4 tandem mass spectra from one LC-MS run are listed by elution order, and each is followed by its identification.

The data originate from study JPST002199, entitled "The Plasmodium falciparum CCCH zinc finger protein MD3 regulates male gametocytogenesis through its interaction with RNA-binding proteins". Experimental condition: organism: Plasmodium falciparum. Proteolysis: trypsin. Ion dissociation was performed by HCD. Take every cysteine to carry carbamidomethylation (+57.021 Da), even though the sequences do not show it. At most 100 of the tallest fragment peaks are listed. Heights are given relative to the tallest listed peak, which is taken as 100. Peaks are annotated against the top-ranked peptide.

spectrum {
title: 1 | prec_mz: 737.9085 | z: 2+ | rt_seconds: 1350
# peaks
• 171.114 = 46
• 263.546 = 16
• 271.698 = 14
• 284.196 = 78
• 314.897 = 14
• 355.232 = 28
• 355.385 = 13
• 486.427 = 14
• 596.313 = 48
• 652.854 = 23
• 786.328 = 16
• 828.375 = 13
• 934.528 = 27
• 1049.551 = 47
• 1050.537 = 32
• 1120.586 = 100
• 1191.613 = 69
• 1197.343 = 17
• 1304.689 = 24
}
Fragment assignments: {"y8": 934.528, "y9": 1049.551, "y10": 1120.586, "y11": 1191.613, "y11^2+": 596.313, "y12": 1304.689, "y12^2+": 652.854, "b2": 171.114, "b3": 284.196, "b4": 355.232}
First choice: GILAADESTQTIKK [good]

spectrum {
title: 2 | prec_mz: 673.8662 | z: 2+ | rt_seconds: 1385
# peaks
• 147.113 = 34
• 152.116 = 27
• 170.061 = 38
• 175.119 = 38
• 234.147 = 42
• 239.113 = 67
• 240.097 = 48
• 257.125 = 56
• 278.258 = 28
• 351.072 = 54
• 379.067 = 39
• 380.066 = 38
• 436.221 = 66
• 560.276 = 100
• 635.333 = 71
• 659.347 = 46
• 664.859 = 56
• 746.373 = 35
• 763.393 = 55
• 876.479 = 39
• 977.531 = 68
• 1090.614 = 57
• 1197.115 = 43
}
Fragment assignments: {"y1": 147.113, "y2": 234.147, "y7": 635.333, "y8": 763.393, "y9": 876.479, "y10": 977.531, "y11": 1090.614, "b2": 257.125, "y8-17": 746.373, "b2-18": 239.113, "b2-17": 240.097, "precursor-18^2+": 664.859}
First choice: QQITIQSSGGLSK [firm]

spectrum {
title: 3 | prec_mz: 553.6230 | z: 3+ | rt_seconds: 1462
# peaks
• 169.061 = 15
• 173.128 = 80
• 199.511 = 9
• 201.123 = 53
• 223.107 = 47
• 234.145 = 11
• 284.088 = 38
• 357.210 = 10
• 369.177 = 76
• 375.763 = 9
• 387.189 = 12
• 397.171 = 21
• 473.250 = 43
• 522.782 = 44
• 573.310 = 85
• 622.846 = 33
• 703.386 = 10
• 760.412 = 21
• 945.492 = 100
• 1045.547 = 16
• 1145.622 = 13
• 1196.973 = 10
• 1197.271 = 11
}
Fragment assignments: {"y2": 234.145, "y6": 760.412, "y8": 945.492, "y8^2+": 473.250, "y9^2+": 522.782, "y10": 1145.622, "y10^2+": 573.310, "y11^2+": 622.846, "b2-18": 169.061, "b3-18": 284.088, "b4-18": 397.171, "int(VT-28)": 173.128, "int(VT)": 201.123, "int(VTVG)": 357.210}
First choice: EGDIVTVGQCRPLSK [good]

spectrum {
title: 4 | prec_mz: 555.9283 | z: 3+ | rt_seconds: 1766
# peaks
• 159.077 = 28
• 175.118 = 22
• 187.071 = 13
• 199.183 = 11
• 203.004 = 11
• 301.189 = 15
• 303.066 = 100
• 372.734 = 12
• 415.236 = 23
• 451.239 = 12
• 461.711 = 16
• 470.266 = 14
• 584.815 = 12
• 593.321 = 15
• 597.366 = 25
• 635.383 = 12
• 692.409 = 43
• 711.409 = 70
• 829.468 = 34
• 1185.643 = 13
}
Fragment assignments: {"y1": 175.118, "y5": 635.383, "y6": 692.409, "y7": 829.468, "y7^2+": 415.236, "y10": 1185.643, "y10^2+": 593.321, "b2": 187.071, "y8-18^2+": 470.266, "y10-17^2+": 584.815, "a2": 159.077}
First choice: GEM[Oxidation]M[Oxidation]DLQHGSLFLR [good]